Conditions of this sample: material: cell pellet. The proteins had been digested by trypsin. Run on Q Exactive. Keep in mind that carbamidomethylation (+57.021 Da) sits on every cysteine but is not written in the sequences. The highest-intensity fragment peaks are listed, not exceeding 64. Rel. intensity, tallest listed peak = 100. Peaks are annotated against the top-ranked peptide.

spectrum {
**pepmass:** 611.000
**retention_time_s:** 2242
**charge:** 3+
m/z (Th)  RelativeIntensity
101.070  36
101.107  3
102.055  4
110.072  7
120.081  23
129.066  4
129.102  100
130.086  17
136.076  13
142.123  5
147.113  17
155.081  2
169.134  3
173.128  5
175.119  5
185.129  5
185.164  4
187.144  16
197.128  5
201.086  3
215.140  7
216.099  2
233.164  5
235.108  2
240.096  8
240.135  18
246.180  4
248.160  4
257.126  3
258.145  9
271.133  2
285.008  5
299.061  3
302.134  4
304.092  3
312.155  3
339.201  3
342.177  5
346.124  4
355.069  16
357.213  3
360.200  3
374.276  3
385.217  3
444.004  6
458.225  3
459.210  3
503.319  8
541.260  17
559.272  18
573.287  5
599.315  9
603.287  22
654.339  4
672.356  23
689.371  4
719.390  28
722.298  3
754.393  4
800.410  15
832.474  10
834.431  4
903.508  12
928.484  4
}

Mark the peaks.
y1 +K (147.113), y2 +V (246.180), y3 +K (374.276), y4 +E (503.319), y6 +TD (719.390), y6^2 (360.200), y7 +L (832.474), y8 +A (903.508), b2 +KE (258.145), b4 +AE (458.225), b5 +T (559.272), b6 +L (672.356), b7 +Q (800.410), y1-18 (129.102), y1-17 (130.086), b2-18 (240.135), b3-17 (312.155), b5-18 (541.260), b5-18^2 (271.133), b6-18 (654.339), b15-17^2 (834.431), a1 (101.107), AET internal (302.134), EKV-18 internal (339.201), TDE internal (346.124), EKV internal (357.213), LTDE internal (459.210), imm(Q) (101.070), imm(E) (102.055)

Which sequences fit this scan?
KEAETLQQALTDEKVK (firm, 99%)

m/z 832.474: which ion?
The ion at m/z 832.474 is y7, corresponding to the last 7 residues (LTDEKVK), charge 1+.

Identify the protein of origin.
DUF342 domain-containing protein (FUT82_06145, A0A0B7GQR1, Treponema phagedenis), residues 636 to 651.

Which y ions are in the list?
y1, y2, y3, y4, y6, y7 and y8.

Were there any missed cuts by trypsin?
Yes, 2; the enzyme did not cut after K1 and K14.